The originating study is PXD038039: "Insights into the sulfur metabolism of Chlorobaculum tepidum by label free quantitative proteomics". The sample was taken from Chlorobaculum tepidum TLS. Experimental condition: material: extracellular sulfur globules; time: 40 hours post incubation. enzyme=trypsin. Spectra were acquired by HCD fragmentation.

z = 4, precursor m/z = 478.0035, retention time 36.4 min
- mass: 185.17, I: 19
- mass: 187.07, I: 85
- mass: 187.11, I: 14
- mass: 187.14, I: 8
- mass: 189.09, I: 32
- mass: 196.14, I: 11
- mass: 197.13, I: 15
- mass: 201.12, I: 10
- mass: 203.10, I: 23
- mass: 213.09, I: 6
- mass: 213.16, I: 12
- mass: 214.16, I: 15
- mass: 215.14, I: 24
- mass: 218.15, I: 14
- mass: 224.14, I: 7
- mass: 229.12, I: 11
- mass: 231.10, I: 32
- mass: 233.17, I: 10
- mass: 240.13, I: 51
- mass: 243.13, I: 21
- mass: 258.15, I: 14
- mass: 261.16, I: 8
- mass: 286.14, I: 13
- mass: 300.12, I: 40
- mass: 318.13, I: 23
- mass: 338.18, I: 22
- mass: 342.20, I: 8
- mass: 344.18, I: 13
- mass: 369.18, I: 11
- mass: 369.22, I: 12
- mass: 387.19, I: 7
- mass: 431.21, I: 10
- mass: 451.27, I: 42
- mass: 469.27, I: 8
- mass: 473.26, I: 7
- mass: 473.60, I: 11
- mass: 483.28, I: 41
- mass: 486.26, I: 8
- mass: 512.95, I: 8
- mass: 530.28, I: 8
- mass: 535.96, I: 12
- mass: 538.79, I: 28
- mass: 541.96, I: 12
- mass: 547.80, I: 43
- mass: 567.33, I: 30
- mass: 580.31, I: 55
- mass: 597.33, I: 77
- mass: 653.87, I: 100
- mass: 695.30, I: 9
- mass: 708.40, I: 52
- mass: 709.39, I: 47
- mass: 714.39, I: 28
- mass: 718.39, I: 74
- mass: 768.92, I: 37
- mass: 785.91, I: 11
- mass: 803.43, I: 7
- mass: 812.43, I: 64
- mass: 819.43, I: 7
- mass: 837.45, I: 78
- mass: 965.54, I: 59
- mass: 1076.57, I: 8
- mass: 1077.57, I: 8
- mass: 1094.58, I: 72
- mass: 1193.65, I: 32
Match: DAVSTELVEKEKEIYR - near certain, 99%
Mods: none
Monoisotopic mass: 1907.9840 Da
Precursor error: +0.5 ppm
Protein: Elongation factor Ts (tsf, Q8KBK7)
Position in protein: 203-218
Measured neutral mass: 1907.985 Da
Order not shown by the fragments: D1-A2, Y15-R16
Peak identities: int. LV-CO 185.17, b2 187.07, int. VS 187.11, int. ST 189.09, int. VE-CO 201.12, int. TE-CO 203.10, int. TE-H2O 213.09, int. LV 213.16, int. EL-CO 215.14, int. VE 229.12, int. TE 231.10, int. EL 243.13, a3 258.15, b3 286.14, int. STE-H2O 300.12, int. STE 318.13, y2 338.18, int. ELV 342.20, int. TEL 344.18, int. EKE-H2O 369.18, int. EKE 387.19, int. STEL 431.21, y3 451.27, y7++ 483.28, int. VEKE 486.26, y12+++ 512.95, y8-H2O++ 538.79, y13+++ 541.96, y8++ 547.80, y4 580.31, y9++ 597.33, y10++ 653.87, y5 708.40, y11-H2O++ 709.39, y11++ 718.39, y12++ 768.92, y13-H2O++ 803.43, y13++ 812.43, y6-H2O 819.43, y6 837.45, y7 965.54, y8-H2O 1076.57, y8-NH3 1077.57, y8 1094.58, y9 1193.65